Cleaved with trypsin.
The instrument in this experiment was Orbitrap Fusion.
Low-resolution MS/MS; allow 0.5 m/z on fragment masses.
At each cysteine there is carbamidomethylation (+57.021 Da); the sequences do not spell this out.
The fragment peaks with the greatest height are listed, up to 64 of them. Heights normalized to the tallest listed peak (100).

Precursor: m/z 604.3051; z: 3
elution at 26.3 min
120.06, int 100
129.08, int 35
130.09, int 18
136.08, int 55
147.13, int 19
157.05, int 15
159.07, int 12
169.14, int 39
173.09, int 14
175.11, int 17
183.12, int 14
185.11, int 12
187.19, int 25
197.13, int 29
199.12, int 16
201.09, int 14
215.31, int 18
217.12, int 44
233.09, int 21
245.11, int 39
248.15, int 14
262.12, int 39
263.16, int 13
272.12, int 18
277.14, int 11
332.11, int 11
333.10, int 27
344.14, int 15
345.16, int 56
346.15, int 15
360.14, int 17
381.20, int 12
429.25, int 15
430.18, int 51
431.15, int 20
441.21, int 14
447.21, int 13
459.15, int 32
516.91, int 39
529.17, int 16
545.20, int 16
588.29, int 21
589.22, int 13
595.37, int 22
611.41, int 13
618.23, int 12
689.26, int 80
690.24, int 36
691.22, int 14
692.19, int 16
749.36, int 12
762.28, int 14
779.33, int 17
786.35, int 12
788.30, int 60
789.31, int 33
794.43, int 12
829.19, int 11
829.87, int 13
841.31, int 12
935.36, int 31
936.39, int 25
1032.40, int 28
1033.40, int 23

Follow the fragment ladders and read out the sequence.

Neutral mass 1809.893 Da (precursor m/z 604.3051, 3+).

y series, C-terminal residue first, counted from water plus a proton (19.018):
y1 147.13: +128.11 = K/Q
y2 248.15: +101.02 = T
y3 345.16: +97.01 = P
y4 459.15: +113.99 = N
y5 588.29: +129.14 = E
y6 689.26: +100.97 = T
y7 788.30: +99.04 = V
y8 935.36: +147.06 = F
y9 1032.40: +97.04 = P
From the final y ion to the full peptide (MH+): 778.50 = an unassigned stretch

b series from the N-terminal end, starting value H+ (1.007):
b2 262.12: +261.11 = possibly C(+57.02) + T, or F + N, or M(+15.99) + N (order not shown)
b3 333.10: +70.98 = A
b4 430.18: +97.08 = P
b5 529.17: +98.99 = V
b6 692.19: +163.02 = Y
b7 779.33: +87.14 = S

Putting the steps together: [261.11]APVYSPFVTENPT(K/Q). This is not a full sequence.

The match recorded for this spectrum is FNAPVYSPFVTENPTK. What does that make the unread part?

The gap of 261.11 is FN, calculated 261.111.
Total: 1809.894 Da calculated, 1809.893 Da from the precursor.

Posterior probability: 0.99
Peak assignments: [(120.06, "immonium F"), (689.26, "y6"), (788.30, "y7"), (345.16, "y3"), (136.08, "immonium Y"), (430.18, "b4"), (262.12, "b2"), (516.91, "y9^2"), (690.24, "y6 isotope"), (129.08, "y1-H2O"), (789.31, "y7 isotope"), (459.15, "y4"), (935.36, "y8"), (1032.40, "y9"), (333.10, "b3"), (1033.40, "y9 isotope"), (588.29, "y5"), (431.15, "b4 isotope"), (147.13, "y1"), (779.33, "b7"), (529.17, "b5"), (692.19, "b6"), (173.09, "y3^2"), (248.15, "y2"), (441.21, "y4-H2O"), (762.28, "b7-NH3")]